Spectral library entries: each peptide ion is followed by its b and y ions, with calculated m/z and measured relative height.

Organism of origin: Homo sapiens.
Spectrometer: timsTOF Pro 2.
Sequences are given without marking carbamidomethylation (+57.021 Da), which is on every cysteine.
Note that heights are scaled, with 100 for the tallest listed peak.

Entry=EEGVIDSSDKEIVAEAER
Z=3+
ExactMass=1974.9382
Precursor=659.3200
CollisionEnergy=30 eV
m/z            интенсивность  отнесение
375.199        68             y3
415.182        32             b4
504.241        33             y4
575.278        43             y5
623.817        49             y11(2+)
674.347        100            y6
724.847        42             y13(2+)
781.389        40             y14(2+)
787.431        22             y7
830.923        66             y15(2+)
859.434        44             y16(2+)
916.473        36             y8
923.955        60             y17(2+)

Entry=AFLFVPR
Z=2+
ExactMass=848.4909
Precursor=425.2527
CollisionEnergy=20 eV
m/z            интенсивность  отнесение
219.113        2              b2
332.197        33             b3
371.240        40             y3
518.309        63             y4
631.393        100            y5
675.386        26             b6

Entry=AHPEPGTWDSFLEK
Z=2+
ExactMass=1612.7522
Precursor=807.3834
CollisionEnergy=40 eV
m/z            интенсивность  отнесение
306.156        47             b3
389.239        19             y3
435.199        100            b4
536.308        55             y4
589.273        7              b6
623.340        65             y5
738.367        40             y6
876.400        17             b8
924.446        45             y7
991.427        27             b9
1025.494       25             y8
1078.459       18             b10
1082.515       19             y9
1179.568       85             y10
1225.527       52             b11
1308.611       17             y11
1405.663       42             y12

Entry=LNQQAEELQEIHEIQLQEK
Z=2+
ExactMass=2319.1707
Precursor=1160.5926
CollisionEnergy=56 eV
m/z            интенсивность  отнесение
356.193        74             b3
404.214        81             y3
484.251        96             b4
555.289        32             b5
645.357        65             y5
684.331        55             b6
758.441        69             y6
813.374        67             b7
887.483        38             y7
926.458        46             b8
1024.542       36             y8
1137.626       100            y9
1266.669       31             y10
1296.643       28             b11
1507.812       32             y12

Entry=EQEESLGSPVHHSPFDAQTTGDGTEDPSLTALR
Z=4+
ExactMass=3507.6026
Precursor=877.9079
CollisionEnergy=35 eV
m/z            интенсивность  отнесение
379.232        93             y7(2+)
460.288        38             y4
573.372        47             y5
660.404        31             y6
666.326        97             y13(2+)
757.457        61             y7
767.373        51             y15(2+)
831.381        70             b15(2+)
872.484        39             y8
924.413        100            b17(2+)
988.443        65             b18(2+)
1038.967       32             b19(2+)
1102.574       26             y10
1118.001       69             b21(2+)
1159.595       40             y11
1274.622       29             y12
1276.604       37             y24(2+)

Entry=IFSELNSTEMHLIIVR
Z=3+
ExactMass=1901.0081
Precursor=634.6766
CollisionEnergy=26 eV
m/z            интенсивность  отнесение
261.160        21             b2
274.187        12             y2
387.271        14             y3
477.234        12             b4
500.355        13             y4
556.318        24             y9(2+)
590.318        30             b5
613.440        18             y5
656.856        18             y11(2+)
701.837        11             b12(2+)
704.361        14             b6
713.398        20             y12(2+)
750.498        16             y6
777.919        23             y13(2+)
821.435        100            y14(2+)
881.539        9              y7
894.969        26             y15(2+)
1010.582       11             y8
1021.484       9              b9
1111.629       11             y9
1198.661       5              y10
1312.704       5              y11
1515.751       4              b13

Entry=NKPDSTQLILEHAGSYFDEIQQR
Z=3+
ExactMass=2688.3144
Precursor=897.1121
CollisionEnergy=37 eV
m/z            интенсивность  отнесение
243.145        52             b2
542.257        29             b5
544.320        48             y4
643.305        34             b6
673.363        20             y5
688.862        63             b12(2+)
724.381        100            b13(2+)
725.839        78             y12(2+)
771.363        44             b7
788.390        47             y6
796.407        50             b15(2+)
846.902        36             y14(2+)
884.447        27             b8
935.458        29             y7
997.531        34             b9
1008.987       10             b18(2+)
1118.056       45             y19(2+)
1185.553       40             y9
1224.095       37             y21(2+)
1239.658       15             b11
1242.575       24             y10
1313.612       29             y11

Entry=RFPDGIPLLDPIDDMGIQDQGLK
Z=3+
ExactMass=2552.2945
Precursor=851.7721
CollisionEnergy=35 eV
m/z            интенсивность  отнесение
317.218        41             y3
392.211        48             b7(2+)
445.277        36             y4
505.295        70             b9(2+)
516.257        38             b4
560.304        54             y5
562.809        54             b10(2+)
573.278        57             b5
611.335        100            b11(2+)
666.827        69             y12(2+)
686.362        67             b6
688.362        60             y6
715.353        88             y13(2+)
725.390        69             b13(2+)
772.867        36             y14(2+)
782.904        31             b14(2+)
801.446        34             y7
829.409        44             y15(2+)
848.424        24             b15(2+)
858.468        33             y8
876.935        42             b16(2+)
896.499        59             b8
934.477        63             y17(2+)
989.508        14             y9
1009.583       30             b9
1019.530       31             y19(2+)
1104.535       22             y10
1124.610       64             b10
1125.570       29             y21(2+)
1219.562       39             y11
1332.646       17             y12
1429.699       17             y13
1564.801       13             b14